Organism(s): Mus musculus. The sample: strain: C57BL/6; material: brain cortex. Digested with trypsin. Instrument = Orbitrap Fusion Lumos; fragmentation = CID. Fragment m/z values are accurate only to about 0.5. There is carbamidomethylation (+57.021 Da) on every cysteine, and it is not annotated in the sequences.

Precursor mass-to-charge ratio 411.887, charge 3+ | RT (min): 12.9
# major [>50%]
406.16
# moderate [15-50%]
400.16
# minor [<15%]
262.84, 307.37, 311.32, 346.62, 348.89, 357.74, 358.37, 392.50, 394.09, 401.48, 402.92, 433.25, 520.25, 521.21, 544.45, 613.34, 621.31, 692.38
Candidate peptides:
- KTPSQATSSQAK - secure, 99%
Theoretical neutral mass: 1232.6361 Da
Protein: Membrane-bound acylglycerophosphatidylinositol O-acyltransferase MBOAT7 (Mboat7, Q8CHK3)
Residues: 456-467
Protein's organism: Mus musculus
Measured neutral mass: 1232.639 Da
Order taken from the database: K1-Q5, S8-K12
Assignments:
m/z 307.37: b6++
m/z 311.32: y6++
m/z 357.74: b7++
m/z 406.16: parent-H2O+++
m/z 520.25: y5
m/z 521.21: y5 isotope
m/z 613.34: b6
m/z 621.31: y6
m/z 692.38: y7